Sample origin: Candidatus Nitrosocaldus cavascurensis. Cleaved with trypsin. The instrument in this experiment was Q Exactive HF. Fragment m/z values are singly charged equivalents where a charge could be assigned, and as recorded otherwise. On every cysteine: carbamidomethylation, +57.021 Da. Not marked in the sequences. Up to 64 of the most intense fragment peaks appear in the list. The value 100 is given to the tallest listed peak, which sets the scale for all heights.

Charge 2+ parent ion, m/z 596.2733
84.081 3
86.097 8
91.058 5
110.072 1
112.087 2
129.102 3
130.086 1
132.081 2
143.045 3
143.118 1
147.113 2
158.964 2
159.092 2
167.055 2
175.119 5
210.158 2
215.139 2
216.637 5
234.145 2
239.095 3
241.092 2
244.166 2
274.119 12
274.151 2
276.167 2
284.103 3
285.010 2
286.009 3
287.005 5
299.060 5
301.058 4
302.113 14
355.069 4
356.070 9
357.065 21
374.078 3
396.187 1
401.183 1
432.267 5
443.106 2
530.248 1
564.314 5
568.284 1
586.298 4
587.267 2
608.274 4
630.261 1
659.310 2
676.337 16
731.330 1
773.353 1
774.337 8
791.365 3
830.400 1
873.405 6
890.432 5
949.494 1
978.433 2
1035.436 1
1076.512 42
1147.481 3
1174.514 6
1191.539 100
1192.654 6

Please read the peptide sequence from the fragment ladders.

From precursor m/z 596.2733 and charge 2+, the neutral mass comes to 1190.532 Da.

The y series goes from the C-terminus, and its starting value is water plus a proton (19.018):
y1 175.119: +156.101 = R
y2 276.167: +101.048 = T
y3 432.267: +156.100 = R
y5 676.337: +244.070 = maybe D + E, or M(+15.99) + P; order not shown
y6 791.365: +115.028 = D
y7 890.432: +99.067 = V
y8 1076.512: +186.080 = W
Last y ion to MH+: 115.03 = D

The b ions, taken from the N-terminus, build up from a proton (1.007):
b2 302.113: +301.106 = maybe D + W; order not shown
b3 401.183: +99.070 = V

Combined: DWVD[244.070]RTR. These steps give only the mass of each gap.

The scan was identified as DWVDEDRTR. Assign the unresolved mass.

The gap of 244.070 is ED, calculated 244.070.
Calculated mass 1190.532 Da; observed 1190.532 Da.

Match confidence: 99%
Labelled peaks:
- prec, 1191.539
- y_8, 1076.512
- y_5, 676.337
- b_2, 302.113
- a_2, 274.119
- y_6-NH3, 774.337
- y_7-NH3, 873.405
- y_7, 890.432
- y_1, 175.119
- y_3, 432.267
- b_2-H2O, 284.103
- y_6, 791.365
- prec-H2O^2+, 587.267
- y_4^2+, 274.151
- R-NH3 immonium, 112.087
- y_2, 276.167
- W immonium, 159.092
- y_5-NH3, 659.310
- y_6-H2O, 773.353
- y_6^2+, 396.187
- b_3, 401.183